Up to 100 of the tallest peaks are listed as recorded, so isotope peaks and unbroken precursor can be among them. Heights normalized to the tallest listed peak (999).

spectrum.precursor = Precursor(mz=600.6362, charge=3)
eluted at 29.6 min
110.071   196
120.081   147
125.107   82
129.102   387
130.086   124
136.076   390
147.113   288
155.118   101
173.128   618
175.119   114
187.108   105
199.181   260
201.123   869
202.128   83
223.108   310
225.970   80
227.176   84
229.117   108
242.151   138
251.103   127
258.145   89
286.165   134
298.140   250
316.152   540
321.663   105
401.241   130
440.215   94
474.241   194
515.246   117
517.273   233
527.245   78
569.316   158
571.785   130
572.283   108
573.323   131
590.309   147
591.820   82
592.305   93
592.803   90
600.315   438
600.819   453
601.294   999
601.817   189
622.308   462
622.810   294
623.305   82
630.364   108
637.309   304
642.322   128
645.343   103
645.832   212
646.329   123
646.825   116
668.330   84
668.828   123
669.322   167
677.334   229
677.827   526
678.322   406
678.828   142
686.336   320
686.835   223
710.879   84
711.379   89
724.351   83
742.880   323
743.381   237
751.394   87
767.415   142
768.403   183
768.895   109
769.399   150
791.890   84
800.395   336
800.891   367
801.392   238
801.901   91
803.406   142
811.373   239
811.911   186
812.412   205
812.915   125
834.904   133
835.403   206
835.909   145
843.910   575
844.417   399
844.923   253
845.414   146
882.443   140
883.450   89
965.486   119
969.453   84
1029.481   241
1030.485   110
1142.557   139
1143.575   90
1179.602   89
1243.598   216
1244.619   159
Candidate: LSDIQTLM[+15.9949]DHLNQQK, 0.99
Mods: oxidation on M8; Elemental formula: C75H126N22O27S; Calculated mass: 1798.8883 Da; Bonds covered: 12 of 14; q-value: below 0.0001; Order not fixed by the main ion series: N12-Q14
Fragment annotation:
147.113 y1
517.273 y4
630.364 y5
767.415 y6
882.443 y7
1029.481 y8
515.246 y8++
1142.557 y9
571.785 y9++
1243.598 y10
622.308 y10++
686.336 y11++
742.880 y12++
800.395 y13++
843.910 y14++
201.123 b2
316.152 b3
642.322 b11++
129.102 y1-H2O
130.086 y1-NH3
258.145 y2-NH3
965.486 y8-CH4SO
590.309 y10-CH4SO++
677.334 y11-H2O++
677.827 y11-NH3++
710.879 y12-CH4SO++
791.890 y13-NH3++
811.911 y14-CH4SO++
834.904 y14-H2O++
835.403 y14-NH3++
298.140 b3-H2O
173.128 a2
229.117 DI internal
242.151 IQ internal
110.071 H immonium
202.128 b2 isotope
572.283 y9++ isotope
622.810 y10++ isotope
686.835 y11++ isotope
711.379 y12-CH4SO++ isotope
743.381 y12++ isotope
800.891 y13++ isotope
801.392 y13++ 2nd isotope
812.412 y14-CH4SO++ isotope
812.915 y14-CH4SO++ 2nd isotope
835.909 y14-NH3++ isotope
844.417 y14++ isotope
844.923 y14++ 2nd isotope
883.450 y7 isotope
1030.485 y8 isotope

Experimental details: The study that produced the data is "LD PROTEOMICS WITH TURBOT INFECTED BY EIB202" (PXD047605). The sample was prepared from Scophthalmus maximus. Experimental condition: material: liver lipid droplets; time: 48 hours post-injection; treatment: PBS injection (control). Protein digestion was performed with trypsin. Fragmentation: HCD; instrument: Q Exactive HF.